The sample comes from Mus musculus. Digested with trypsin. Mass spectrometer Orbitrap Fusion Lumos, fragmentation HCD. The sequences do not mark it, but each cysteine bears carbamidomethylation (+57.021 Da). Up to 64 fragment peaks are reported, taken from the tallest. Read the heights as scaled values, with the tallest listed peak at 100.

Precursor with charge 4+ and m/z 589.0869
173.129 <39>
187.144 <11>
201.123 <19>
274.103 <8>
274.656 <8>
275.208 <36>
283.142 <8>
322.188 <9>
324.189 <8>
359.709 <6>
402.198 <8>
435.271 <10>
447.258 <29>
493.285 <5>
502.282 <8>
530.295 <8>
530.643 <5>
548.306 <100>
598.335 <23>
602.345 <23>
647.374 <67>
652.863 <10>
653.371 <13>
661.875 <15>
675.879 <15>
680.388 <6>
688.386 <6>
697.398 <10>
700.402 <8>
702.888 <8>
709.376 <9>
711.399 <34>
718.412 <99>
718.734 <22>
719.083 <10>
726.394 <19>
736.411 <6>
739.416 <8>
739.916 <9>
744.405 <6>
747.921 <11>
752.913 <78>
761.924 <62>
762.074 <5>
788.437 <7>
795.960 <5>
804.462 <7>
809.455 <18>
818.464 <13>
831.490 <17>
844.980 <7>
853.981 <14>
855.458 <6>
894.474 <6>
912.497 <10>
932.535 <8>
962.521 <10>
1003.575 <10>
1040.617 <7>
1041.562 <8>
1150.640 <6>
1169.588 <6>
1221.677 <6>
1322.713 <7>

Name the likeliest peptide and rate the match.
TVNTKRVIQYFATIAVTGDKK, 99%

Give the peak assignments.
173.129 is a2 | 201.123 is b2 | 274.103 is internal TGD | 274.656 is y5++ | 275.208 is y2 | 324.189 is y6++ | 359.709 is y7++ | 402.198 is internal TGDK | 447.258 is y4 | 493.285 is y10-H2O++ | 530.295 is y5-H2O | 548.306 is y5 | 602.345 is b10++ | 647.374 is y6 | 675.879 is b11++ | 680.388 is y18+++ | 700.402 is b6 | 702.888 is b12-NH3++ | 711.399 is b12++ | 718.412 is y7 | 736.411 is b20+++ | 752.913 is b13-H2O++ | 761.924 is b13++ | 809.455 is b14-H2O++ | 818.464 is b14++ | 831.490 is y8 | 844.980 is b15-H2O++ | 853.981 is b15++ | 932.535 is y9 | 1003.575 is y10 | 1040.617 is b9 | 1150.640 is y11
Apparently also in the isolation window: FVVHGLTTGEQYIFR [z=3] - 322.188 is y2 | 435.271 is y3 | 598.335 is y4 | 726.394 is y5 | 912.497 is b9 | 1169.588 is b11